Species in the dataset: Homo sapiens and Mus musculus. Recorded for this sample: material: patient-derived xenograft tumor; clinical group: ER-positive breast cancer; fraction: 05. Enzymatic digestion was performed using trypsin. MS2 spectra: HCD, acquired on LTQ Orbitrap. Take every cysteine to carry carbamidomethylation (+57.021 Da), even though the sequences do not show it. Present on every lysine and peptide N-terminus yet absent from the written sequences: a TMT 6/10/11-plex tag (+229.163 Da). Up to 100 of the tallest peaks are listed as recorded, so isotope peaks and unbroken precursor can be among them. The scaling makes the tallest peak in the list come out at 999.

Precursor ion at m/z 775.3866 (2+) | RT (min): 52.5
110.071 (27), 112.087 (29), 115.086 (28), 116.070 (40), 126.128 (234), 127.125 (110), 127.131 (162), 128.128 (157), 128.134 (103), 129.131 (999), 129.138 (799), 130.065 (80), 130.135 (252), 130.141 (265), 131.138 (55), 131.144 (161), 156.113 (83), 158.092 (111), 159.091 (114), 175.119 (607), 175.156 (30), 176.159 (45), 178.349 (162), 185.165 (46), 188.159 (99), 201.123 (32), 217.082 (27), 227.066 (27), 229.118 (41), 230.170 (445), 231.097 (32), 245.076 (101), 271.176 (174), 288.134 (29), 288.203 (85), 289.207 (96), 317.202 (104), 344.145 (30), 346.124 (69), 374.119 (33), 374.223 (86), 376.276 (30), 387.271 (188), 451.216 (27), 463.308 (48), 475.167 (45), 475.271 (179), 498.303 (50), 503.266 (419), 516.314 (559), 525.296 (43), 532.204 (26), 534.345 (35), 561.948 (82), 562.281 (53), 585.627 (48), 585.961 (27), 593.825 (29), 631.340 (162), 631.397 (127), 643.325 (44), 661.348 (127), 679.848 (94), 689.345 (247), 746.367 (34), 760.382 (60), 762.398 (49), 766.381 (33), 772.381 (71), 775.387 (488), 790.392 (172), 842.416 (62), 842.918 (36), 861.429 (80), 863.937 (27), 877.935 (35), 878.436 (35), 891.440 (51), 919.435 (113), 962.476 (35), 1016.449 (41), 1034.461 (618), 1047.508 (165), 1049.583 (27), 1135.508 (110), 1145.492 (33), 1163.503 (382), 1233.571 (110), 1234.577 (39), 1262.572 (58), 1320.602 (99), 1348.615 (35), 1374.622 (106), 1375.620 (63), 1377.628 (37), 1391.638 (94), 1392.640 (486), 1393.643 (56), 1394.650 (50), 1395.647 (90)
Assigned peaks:
112.087: immonium R-NH3
126.128: reporter ion
127.125: reporter ion
127.131: reporter ion
128.128: reporter ion
128.134: reporter ion
129.131: reporter ion
129.138: reporter ion
130.135: reporter ion
130.141: reporter ion
131.138: reporter ion
131.144: reporter ion
158.092: y1-NH3+
159.091: immonium W
175.119: y1+
201.123: int. EV-CO
217.082: int. ED-CO
227.066: int. ED-H2O
229.118: int. EV
230.170: cleaved tag
231.097: int. TE
245.076: int. ED
271.176: y2-NH3+
288.134: int. WT
288.203: y2+
289.207: a1+
317.202: b1+
344.145: int. DEV
346.124: int. TED
374.119: int. EDE
374.223: b2+
387.271: y3+
475.167: int. TEDE
475.271: a3+
498.303: y4-H2O+
503.266: b3+
516.314: y4+
532.204: int. WTED
631.340: y5+
661.348: a4+
689.345: b4+
760.382: y6+
762.398: a5+
766.381: precursor-H2O++
772.381: b5-H2O+
775.387: precursor++
790.392: b5+
861.429: y7+
891.440: a6+
919.435: b6+
1016.449: b7-H2O+
1034.461: b7+
1047.508: y8+
1135.508: a8+
1145.492: b8-H2O+
1163.503: b8+
1233.571: y10+
1234.577: a9+
1262.572: b9+
Suggested sequence: SGEWTEDEVLR [high]
Chemical formula: C64[13C]4H105N16[15N]O24; Calculated mass: 1548.7623 Da; Error: -2.4 ppm; Matched intensity: 79%; Bond coverage: 10 of 10; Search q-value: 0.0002; Protein's organism: Homo sapiens; Precursor neutral mass: 1548.759 Da; Order not shown by the fragments: none